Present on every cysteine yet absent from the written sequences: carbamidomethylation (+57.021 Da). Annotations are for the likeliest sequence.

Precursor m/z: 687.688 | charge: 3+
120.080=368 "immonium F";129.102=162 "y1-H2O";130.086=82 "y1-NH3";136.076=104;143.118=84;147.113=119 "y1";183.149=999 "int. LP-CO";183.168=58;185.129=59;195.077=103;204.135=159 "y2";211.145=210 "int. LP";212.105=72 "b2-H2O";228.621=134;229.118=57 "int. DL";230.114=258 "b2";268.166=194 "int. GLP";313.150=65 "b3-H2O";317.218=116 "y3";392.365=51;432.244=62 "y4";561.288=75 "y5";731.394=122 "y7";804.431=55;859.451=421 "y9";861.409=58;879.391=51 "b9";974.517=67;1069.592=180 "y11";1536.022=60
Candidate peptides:
  TQTAFSEGGLPIGAGLEDLGK - 99%
Theoretical neutral mass: 2060.0426 Da
Order not fixed by the main ion series: T1-Q2, T3-G9, P11-I12, G13-A14, G15-L16

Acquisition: Cleaved with trypsin. Instrument = Q Exactive HF; fragmentation = HCD.